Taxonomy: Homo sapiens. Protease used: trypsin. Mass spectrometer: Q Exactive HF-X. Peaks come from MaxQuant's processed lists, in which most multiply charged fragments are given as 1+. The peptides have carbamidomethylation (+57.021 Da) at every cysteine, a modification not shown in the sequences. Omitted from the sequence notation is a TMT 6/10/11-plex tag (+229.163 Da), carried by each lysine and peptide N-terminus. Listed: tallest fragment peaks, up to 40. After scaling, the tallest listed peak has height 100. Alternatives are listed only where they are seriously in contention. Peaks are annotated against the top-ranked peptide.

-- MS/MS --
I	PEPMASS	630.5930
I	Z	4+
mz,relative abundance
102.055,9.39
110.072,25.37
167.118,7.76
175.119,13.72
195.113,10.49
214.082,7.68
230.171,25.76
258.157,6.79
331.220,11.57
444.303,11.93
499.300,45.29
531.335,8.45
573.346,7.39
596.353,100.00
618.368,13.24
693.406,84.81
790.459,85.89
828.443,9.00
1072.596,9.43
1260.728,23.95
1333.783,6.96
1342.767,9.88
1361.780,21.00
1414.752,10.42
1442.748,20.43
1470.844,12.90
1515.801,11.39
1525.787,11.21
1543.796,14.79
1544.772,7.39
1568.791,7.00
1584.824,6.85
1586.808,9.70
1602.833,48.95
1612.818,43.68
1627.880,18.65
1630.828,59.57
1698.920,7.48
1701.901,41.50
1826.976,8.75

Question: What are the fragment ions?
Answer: imm(E) = 102.055, internal PP-CO = 167.118, y1+ = 175.119, internal PP = 195.113, intact tag = 230.171, b1+ = 331.220, b2+ = 444.303, y5+ = 499.300, b3+ = 531.335, y6+ = 596.353, b4+ = 618.368, y7+ = 693.406, y8+ = 790.459, b8+ = 1072.596, a12+ = 1414.752, b12+ = 1442.748, a13+ = 1515.801, b13-H2O+ = 1525.787, b13+ = 1543.796, a14+ = 1602.833, b14-H2O+ = 1612.818, b14+ = 1630.828

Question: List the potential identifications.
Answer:
  TLSSPSNRPSGETSVPPPPAVGR (0.99)

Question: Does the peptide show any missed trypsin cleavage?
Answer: The peptide contains none.

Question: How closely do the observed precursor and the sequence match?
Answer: The error is +3.4 ppm relative to the theoretical m/z of 630.5908.

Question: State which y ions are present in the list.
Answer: y1, y5, y6, y7 and y8.